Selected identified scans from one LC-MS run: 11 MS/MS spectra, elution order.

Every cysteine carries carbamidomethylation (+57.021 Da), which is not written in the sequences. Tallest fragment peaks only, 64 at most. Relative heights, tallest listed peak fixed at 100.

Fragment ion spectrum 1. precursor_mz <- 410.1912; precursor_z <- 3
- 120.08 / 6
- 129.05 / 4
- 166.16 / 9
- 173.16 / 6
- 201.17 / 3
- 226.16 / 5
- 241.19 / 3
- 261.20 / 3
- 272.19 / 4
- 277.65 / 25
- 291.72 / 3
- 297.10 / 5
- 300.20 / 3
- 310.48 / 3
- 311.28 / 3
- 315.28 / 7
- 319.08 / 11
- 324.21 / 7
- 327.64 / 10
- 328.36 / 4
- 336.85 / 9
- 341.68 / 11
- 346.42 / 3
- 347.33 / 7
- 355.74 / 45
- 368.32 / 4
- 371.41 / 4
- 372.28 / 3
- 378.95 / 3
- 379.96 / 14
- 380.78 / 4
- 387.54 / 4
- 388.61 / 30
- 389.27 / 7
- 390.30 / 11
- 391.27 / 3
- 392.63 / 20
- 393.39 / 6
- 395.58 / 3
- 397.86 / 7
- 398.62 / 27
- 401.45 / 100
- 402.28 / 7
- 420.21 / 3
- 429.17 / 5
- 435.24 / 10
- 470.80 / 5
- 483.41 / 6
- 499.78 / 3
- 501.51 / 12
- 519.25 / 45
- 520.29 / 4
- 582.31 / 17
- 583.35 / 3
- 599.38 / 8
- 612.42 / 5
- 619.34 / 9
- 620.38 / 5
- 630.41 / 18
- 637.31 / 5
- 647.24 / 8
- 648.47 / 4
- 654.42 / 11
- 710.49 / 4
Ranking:
1. DRYFQEENK (0.99)
Organism: Bacillus subtilis
What each peak is: immonium F = 120.08, y2 = 261.20, b2 = 272.19, y5²⁺ = 324.21, b5²⁺ = 355.74, y3 = 390.30, y3+i = 391.27, y6²⁺ = 397.86, b6²⁺ = 420.21, b3 = 435.24, y4 = 519.25, y4+i = 520.29, b4 = 582.31, b4+i = 583.35, y5 = 647.24

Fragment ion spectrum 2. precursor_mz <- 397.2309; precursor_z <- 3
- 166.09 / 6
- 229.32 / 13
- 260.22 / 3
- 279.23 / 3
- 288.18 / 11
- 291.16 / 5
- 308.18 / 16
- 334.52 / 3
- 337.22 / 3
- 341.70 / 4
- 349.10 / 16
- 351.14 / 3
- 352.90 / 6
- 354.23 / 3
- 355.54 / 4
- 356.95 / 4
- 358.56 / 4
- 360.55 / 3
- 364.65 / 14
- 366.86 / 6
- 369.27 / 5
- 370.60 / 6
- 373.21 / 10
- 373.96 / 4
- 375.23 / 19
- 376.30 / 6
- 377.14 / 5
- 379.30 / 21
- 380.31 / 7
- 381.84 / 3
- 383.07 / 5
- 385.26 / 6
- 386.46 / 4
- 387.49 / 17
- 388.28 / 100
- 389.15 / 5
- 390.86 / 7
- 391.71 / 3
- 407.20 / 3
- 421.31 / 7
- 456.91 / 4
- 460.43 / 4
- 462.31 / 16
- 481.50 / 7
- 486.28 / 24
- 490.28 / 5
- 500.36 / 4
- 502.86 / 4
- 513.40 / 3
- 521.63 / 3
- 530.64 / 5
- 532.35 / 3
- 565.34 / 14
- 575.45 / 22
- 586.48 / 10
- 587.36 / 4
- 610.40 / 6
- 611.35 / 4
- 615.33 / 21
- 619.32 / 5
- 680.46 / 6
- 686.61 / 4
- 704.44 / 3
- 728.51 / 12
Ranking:
1. RTDIELITTK (0.99)
Organism: Bacillus subtilis
What each peak is: y5²⁺ = 288.18, b5²⁺ = 308.18, y3 = 349.10, b6²⁺ = 364.65, b3 = 373.21, y4 = 462.31, b4 = 486.28, y5 = 575.45, b5 = 615.33, y6 = 704.44, b6 = 728.51

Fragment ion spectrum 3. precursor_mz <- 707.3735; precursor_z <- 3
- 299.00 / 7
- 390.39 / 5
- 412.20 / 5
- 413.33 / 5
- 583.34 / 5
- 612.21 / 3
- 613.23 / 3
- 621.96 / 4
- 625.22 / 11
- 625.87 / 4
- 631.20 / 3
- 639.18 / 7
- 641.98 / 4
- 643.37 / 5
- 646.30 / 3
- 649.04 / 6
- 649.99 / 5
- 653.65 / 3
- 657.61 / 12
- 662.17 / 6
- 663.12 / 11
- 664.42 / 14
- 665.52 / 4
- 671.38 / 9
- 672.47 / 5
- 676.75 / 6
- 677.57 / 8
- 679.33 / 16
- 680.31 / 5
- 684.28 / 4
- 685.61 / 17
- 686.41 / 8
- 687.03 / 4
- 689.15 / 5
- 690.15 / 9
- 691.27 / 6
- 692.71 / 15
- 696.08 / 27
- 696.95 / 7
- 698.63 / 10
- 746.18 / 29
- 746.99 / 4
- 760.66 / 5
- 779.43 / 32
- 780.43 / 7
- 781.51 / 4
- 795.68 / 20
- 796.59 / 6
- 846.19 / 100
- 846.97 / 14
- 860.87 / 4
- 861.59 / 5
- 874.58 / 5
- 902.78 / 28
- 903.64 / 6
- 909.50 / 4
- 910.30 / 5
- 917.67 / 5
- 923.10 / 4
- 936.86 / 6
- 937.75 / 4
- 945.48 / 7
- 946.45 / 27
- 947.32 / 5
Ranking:
1. DNSITVVDNGRGIPVGIHEK (0.99)
Organism: Bacillus subtilis
What each peak is: b4-H2O = 412.20, y5 = 583.34, y6-H2O = 664.42, y6-H2O+i = 665.52, b13²⁺ = 671.38, y14²⁺ = 746.18, y7 = 779.43, y7+i = 780.43, y15²⁺ = 795.68, y16²⁺ = 846.19, y17²⁺ = 902.78, y18²⁺ = 946.45

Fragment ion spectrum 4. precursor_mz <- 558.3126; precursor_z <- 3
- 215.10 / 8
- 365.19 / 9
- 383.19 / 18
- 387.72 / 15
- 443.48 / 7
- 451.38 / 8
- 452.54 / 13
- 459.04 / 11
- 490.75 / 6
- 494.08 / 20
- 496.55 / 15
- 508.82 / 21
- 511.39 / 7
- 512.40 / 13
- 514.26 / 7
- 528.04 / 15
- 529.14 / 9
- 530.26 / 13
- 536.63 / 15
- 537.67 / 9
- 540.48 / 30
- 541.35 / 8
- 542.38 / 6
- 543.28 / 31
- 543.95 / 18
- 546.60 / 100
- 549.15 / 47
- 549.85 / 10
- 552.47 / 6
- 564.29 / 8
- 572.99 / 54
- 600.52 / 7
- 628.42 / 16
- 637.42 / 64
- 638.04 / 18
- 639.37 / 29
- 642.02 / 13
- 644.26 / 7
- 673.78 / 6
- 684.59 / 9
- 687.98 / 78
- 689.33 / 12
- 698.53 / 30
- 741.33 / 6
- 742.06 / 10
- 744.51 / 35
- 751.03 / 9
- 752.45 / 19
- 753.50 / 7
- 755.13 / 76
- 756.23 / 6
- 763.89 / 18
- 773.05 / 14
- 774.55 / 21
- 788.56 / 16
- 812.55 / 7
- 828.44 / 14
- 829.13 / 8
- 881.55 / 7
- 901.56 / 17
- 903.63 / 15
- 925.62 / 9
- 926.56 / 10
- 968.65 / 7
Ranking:
1. QGLTEQLESSARILK (0.99)
Organism: Bacillus subtilis
What each peak is: b4-NH3 = 383.19, y7²⁺ = 387.72, y8²⁺ = 452.54, y12³⁺ = 459.04, b9²⁺ = 494.08, y9²⁺ = 508.82, precursor-H2O³⁺ = 552.47, y10²⁺ or b11²⁺ = 572.99, y5 = 600.52, y11²⁺ = 637.42, b6-H2O = 639.37, b12-H2O²⁺ = 642.02, y12²⁺ = 687.98, b13-H2O²⁺ = 698.53, y13²⁺ = 744.51, b14-H2O²⁺ = 755.13, b14²⁺ or y14-H2O²⁺ = 763.89, y14²⁺ = 773.05, y7 = 774.55, y8 = 903.63

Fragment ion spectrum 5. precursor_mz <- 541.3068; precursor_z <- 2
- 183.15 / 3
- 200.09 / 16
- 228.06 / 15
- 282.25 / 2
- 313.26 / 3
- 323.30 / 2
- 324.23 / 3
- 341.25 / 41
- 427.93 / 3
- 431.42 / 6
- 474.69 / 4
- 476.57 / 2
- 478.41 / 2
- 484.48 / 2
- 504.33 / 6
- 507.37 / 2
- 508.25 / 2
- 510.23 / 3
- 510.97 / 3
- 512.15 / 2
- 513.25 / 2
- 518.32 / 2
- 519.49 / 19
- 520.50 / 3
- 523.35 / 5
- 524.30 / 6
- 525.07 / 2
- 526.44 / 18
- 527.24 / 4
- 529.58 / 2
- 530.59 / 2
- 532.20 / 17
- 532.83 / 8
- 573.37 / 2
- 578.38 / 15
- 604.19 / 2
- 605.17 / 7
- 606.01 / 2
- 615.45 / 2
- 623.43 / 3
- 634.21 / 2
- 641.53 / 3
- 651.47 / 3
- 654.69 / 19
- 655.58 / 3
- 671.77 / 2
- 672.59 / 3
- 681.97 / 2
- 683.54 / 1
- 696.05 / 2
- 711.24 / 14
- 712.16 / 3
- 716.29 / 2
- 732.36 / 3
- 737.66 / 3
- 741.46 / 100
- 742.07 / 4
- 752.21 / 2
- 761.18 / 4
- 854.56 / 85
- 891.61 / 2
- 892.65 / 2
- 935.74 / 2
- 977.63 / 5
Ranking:
1. NLIYFGNLK (0.99)
Organism: Bacillus subtilis
What each peak is: a2 = 200.09, b2 = 228.06, a3 = 313.26, b3-H2O = 323.30, b3-NH3 = 324.23, b3 = 341.25, y7²⁺ = 427.93, y4 = 431.42, b4 = 504.33, precursor-H2O²⁺ = 532.20, y5 = 578.38, a5 = 623.43, b5 = 651.47, y6 = 741.46, y7 = 854.56

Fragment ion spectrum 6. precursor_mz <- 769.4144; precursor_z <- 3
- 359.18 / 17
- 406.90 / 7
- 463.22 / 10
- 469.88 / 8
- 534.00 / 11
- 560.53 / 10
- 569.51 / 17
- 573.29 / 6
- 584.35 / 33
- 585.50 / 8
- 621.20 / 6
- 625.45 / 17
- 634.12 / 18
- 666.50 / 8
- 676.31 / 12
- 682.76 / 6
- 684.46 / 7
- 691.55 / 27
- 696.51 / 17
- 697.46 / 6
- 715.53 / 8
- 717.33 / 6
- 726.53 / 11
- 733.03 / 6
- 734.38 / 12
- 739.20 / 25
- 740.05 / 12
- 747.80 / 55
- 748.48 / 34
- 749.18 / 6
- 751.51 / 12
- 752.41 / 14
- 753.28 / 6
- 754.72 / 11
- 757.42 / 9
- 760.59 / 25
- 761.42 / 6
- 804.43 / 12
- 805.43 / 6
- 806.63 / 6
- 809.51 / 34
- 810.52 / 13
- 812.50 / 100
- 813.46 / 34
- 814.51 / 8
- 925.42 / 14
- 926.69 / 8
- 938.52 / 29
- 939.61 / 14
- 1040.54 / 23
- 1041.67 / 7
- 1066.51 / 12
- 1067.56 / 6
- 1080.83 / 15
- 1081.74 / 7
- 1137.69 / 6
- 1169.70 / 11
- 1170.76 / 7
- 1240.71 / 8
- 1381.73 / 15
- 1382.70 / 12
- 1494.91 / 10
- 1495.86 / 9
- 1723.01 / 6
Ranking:
1. NLRLQALEQAEDLPMPKPDK (0.99)
Organism: Bacillus subtilis
What each peak is: y3 = 359.18, y7²⁺ = 406.90, y8²⁺ = 463.22, b8²⁺ = 469.88, b9²⁺ = 534.00, b10-H2O²⁺ = 560.53, b10²⁺ = 569.51, y5 = 584.35, b5 = 625.45, b11²⁺ = 634.12, b12²⁺ = 691.55, b6 = 696.51, y6 = 715.53, b13²⁺ = 747.80, b7 = 809.51, b7+i = 810.52, y7 = 812.50, y7+i = 813.46, y8 = 925.42, b8 = 938.52, b8+i = 939.61, y9 = 1040.54, y9+i = 1041.67, b9 = 1066.51, b9+i = 1067.56, b19²⁺ = 1080.83, b10 = 1137.69, y10 = 1169.70, y10+i = 1170.76, y11 = 1240.71, b12 = 1381.73, b12+i = 1382.70, b13 = 1494.91, b13+i = 1495.86, b15 = 1723.01

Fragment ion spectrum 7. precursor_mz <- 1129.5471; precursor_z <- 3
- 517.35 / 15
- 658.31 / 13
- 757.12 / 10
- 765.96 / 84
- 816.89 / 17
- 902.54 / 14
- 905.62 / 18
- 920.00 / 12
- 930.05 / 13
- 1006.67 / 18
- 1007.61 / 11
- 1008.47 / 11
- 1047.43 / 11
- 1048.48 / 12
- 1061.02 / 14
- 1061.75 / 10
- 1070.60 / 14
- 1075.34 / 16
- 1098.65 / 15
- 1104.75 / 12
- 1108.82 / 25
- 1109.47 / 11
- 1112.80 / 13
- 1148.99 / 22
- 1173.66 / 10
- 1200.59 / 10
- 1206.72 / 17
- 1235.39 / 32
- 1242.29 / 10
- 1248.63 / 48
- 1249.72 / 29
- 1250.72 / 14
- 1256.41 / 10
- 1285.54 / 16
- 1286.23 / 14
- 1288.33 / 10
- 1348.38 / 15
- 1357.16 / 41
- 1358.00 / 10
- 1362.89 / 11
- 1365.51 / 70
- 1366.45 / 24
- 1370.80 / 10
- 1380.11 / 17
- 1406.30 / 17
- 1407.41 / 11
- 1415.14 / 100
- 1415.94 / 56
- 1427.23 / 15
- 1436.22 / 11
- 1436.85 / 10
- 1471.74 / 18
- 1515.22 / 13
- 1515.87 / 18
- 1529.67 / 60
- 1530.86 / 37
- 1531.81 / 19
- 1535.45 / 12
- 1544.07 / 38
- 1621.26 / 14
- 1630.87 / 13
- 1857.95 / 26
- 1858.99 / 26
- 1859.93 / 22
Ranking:
1. TSLGSIVCTGDFKFDQTPALNQTCDIGEIAK (0.90)
Organism: Bacillus subtilis
What each peak is: y5 = 517.35, b7 = 658.31, y8 = 905.62, y9 = 1006.67, y9+i = 1007.61, y19²⁺ = 1075.34, y20²⁺ = 1148.99, y11 = 1248.63, y11+i = 1249.72, y23²⁺ = 1285.54, y24²⁺ = 1365.51, y25²⁺ = 1415.14, y27²⁺ = 1515.22, y14 = 1529.67, y14+i = 1530.86, y15 = 1630.87, b17 = 1857.95, b17+i = 1858.99

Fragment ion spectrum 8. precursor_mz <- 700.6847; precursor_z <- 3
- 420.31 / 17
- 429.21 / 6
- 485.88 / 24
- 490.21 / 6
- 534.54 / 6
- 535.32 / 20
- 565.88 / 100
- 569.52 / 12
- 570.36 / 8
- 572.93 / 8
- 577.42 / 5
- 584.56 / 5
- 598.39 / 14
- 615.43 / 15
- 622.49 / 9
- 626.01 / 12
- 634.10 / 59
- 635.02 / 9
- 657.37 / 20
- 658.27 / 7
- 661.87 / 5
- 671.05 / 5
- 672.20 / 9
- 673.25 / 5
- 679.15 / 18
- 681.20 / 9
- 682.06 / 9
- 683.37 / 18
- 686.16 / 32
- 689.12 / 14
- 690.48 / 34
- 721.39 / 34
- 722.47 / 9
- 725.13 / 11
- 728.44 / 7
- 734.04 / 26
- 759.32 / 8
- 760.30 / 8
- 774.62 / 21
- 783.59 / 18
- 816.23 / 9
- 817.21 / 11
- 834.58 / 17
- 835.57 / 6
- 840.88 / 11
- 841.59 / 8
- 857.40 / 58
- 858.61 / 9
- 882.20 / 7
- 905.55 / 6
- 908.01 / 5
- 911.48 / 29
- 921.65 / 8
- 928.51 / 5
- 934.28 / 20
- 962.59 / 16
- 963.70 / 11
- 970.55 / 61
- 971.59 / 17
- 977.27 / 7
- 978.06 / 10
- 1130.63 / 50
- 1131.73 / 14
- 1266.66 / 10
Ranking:
1. HADSFGIELPAGAISVDWSK (0.99)
Organism: Bacillus subtilis
What each peak is: y3 = 420.31, b8²⁺ = 429.21, b9²⁺ = 485.88, b10²⁺ = 534.54, y4 = 535.32, y11²⁺ = 565.88, b12²⁺ = 598.39, b6 = 615.43, y12²⁺ = 622.49, b13²⁺ = 634.10, b14²⁺ = 690.48, y6 = 721.39, y6+i = 722.47, b15-H2O²⁺ = 725.13, b7 = 728.44, b15²⁺ = 734.04, b16-H2O²⁺ = 774.62, b16²⁺ = 783.59, y7 = 834.58, y7+i = 835.57, b17²⁺ = 840.88, b8 = 857.40, y8 = 905.55, b18²⁺ = 934.28, y9 = 962.59, y9+i = 963.70, b9 = 970.55, b9+i = 971.59, y11 = 1130.63, y11+i = 1131.73, b13 = 1266.66

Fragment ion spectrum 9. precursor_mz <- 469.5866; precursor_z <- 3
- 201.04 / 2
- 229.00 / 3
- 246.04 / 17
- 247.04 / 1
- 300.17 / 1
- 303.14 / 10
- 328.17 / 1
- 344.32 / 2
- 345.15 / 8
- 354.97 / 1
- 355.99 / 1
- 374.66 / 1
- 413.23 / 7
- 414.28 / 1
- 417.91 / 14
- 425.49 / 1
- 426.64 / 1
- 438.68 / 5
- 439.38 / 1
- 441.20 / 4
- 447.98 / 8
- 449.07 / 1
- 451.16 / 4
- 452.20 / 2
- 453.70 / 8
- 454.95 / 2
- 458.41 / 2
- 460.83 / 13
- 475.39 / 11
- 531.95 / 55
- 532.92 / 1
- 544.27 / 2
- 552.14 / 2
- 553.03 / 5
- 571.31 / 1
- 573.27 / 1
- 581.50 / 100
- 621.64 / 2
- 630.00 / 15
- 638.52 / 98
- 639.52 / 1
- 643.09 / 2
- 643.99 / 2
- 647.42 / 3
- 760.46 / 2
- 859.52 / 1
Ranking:
1. MNVIDFLRDVGK (0.99)
Organism: Bacillus subtilis
What each peak is: b2-NH3 = 229.00, b2 = 246.04, y3 = 303.14, b3 = 345.15, y7²⁺ = 417.91, b4-NH3 = 441.20, y8²⁺ = 475.39, y9²⁺ = 531.95, b9²⁺ = 553.03, y10²⁺ = 581.50, y11²⁺ = 638.52

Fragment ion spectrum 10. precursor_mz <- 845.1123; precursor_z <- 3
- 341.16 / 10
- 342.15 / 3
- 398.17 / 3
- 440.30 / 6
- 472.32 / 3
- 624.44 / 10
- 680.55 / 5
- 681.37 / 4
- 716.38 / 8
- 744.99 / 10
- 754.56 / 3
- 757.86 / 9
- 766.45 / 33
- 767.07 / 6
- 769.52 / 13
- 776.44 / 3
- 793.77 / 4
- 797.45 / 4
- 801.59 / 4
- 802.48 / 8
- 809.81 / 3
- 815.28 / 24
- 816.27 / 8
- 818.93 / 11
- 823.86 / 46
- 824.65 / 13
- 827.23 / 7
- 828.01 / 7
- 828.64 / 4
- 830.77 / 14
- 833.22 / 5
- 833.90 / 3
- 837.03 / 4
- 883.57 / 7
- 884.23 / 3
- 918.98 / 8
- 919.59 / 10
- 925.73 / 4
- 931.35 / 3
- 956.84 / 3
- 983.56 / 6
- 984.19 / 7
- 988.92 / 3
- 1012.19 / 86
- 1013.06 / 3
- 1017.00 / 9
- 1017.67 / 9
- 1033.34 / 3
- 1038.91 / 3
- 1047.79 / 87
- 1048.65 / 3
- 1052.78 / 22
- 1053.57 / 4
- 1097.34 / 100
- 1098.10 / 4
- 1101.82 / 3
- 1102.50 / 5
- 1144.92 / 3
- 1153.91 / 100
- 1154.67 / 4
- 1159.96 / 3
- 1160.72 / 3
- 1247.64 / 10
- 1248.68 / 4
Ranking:
1. NIIVAGEAEEFLPLEDLHAEPVK (0.99)
Organism: Bacillus subtilis
What each peak is: b3 = 341.16, b4 = 440.30, y4 = 472.32, y11²⁺ = 624.44, y13²⁺ = 754.56, y21³⁺ = 769.52, y7-NH3 = 776.44, y14²⁺ = 818.93, y15²⁺ = 883.57, y17²⁺ = 983.56, y18²⁺ = 1012.19, y19²⁺ = 1047.79, y20²⁺ = 1097.34, y21²⁺ = 1153.91, y11 = 1247.64, y11+i = 1248.68

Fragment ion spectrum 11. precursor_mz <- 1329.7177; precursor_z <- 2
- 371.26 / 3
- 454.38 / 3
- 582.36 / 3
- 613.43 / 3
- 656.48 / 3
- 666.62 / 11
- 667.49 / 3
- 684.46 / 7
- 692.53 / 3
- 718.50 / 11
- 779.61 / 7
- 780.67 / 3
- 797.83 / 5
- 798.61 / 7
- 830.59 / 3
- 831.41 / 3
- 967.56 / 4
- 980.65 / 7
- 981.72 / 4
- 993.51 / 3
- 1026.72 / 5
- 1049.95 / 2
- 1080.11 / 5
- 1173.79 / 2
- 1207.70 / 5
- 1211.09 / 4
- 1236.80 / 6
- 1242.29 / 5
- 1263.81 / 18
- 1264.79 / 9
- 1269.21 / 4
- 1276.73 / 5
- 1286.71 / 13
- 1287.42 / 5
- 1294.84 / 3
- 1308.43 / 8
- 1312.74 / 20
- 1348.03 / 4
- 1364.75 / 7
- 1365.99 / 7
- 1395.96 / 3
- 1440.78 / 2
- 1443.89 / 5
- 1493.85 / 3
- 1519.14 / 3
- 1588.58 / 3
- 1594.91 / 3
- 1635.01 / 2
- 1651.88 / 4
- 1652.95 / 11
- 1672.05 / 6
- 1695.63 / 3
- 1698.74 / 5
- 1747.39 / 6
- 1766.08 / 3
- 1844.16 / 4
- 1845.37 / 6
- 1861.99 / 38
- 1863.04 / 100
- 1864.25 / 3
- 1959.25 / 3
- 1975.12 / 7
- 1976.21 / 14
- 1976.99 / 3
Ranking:
1. AIADVTIIPIGTETPSVSAYVADVQK (0.90)
Organism: Bacillus subtilis
What each peak is: b4 = 371.26, a7 = 656.48, b7-H2O = 666.62, b7-H2O+i = 667.49, b7 = 684.46, b8-H2O = 779.61, b8-H2O+i = 780.67, y9 = 980.65, y9+i = 981.72, y12 = 1263.81, y12+i = 1264.79, b13-H2O = 1276.73, b13 = 1294.84, y13 = 1364.75, b14 = 1395.96, y14 = 1493.85, y15 = 1594.91, y16 = 1651.88, b18 = 1766.08, y18 = 1861.99, y19 = 1975.12

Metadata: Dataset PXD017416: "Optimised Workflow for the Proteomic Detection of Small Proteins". Source organism: Bacillus subtilis subsp. subtilis str. 168. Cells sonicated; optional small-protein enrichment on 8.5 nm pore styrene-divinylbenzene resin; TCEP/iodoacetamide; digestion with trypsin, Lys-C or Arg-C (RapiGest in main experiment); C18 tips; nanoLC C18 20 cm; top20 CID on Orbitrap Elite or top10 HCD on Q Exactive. The sample: strain: 168 trp+; material: cells; extract: Lys-C digest; method: LTQ Orbitrap Elite, CID. The protease used was trypsin. The data were collected using CID fragmentation. Fragments were measured at unit resolution, so match them within 0.5 m/z.